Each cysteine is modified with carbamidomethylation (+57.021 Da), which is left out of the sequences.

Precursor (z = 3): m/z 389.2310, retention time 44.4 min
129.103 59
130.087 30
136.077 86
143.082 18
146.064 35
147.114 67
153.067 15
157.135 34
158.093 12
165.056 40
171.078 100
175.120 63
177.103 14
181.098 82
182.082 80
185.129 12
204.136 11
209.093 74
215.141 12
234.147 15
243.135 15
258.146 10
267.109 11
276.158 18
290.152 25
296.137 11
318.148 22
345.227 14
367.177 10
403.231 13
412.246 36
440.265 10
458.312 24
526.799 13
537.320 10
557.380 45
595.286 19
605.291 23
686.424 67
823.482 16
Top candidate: IASAHEVIVAR
How sure: very high
Molecular formula: C51H88N16O15
Precursor mass error: +8.3 ppm
Matched intensity: 28%
Bond coverage: 8 of 10
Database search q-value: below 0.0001
Peak identities: {"175.120": "y1+", "345.227": "y3+", "458.312": "y4+", "557.380": "y5+", "686.424": "y6+", "823.482": "y7+", "412.246": "y7++", "526.799": "y10++", "185.129": "b2+", "158.093": "y1-NH3+", "157.135": "a2+", "296.137": "int(SAH)", "367.177": "int(ASAH)"}

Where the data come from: In terms of species, the sample is from Bombyx mori. Conditions of this sample: material: whole animal; time: egg, freshly laid (white); stage: egg. Enzyme used for proteolysis: trypsin. Recorded with HCD fragmentation (instrument: Orbitrap Exploris 480).